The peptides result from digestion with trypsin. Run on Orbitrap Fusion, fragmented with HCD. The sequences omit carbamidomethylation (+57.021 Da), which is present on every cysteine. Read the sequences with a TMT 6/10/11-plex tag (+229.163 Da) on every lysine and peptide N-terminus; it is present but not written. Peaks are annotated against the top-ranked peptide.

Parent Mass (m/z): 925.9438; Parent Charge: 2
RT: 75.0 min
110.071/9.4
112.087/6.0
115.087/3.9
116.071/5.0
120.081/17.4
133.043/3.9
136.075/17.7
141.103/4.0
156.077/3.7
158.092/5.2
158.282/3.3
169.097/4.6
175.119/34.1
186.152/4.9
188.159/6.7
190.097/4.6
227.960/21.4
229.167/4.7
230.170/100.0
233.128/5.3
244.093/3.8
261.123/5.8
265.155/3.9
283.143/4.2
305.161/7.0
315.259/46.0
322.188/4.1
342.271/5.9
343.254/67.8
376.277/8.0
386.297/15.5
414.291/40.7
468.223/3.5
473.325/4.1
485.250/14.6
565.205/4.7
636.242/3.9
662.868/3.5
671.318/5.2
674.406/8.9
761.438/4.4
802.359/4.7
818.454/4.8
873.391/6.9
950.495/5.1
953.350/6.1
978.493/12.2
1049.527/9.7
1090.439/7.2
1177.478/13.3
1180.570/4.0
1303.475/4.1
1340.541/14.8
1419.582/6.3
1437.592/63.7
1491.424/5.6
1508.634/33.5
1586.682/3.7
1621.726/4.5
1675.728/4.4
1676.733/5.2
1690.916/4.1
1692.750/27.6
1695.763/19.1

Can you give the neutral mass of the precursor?
1849.873 Da, where the mass equals 2 times (m/z − 1.00728).

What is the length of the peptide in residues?
Its length is 14 residues.

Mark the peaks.
112.087	immonium R-NH3
120.081	immonium F
133.043	immonium C(cam)
136.075	immonium Y
141.103	int AP-CO
158.092	y1-NH3
169.097	int AP
175.119	y1
230.170	cleaved tag
233.128	int PY-CO
261.123	int PY
305.161	y2-NH3
315.259	a1
322.188	y2
343.254	b1
386.297	a2
414.291	b2
468.223	y3-NH3
485.250	y3
565.205	int PYSGC
636.242	int PYSGCA
671.318	y5
674.406	b4
761.438	b5
802.359	y6
818.454	b6
873.391	y7
950.495	a7
978.493	b7
1049.527	b8
1090.439	y9
1177.478	y10
1180.570	b9
1340.541	y11
1419.582	y12-H2O
1437.592	y12
1508.634	y13

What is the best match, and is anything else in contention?
  LAPYSGCAMGEYFR | secure

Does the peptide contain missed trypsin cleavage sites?
No missed cleavages.

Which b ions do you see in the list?
b1, b2, b4, b5, b6, b7, b8 and b9.

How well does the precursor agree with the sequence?
The calculated m/z equals 925.9420; accordingly, the error equals +2.0 ppm.

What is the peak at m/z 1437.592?
m/z 1437.592 is y12: the last 12 residues (PYSGCAMGEYFR), charge 1+.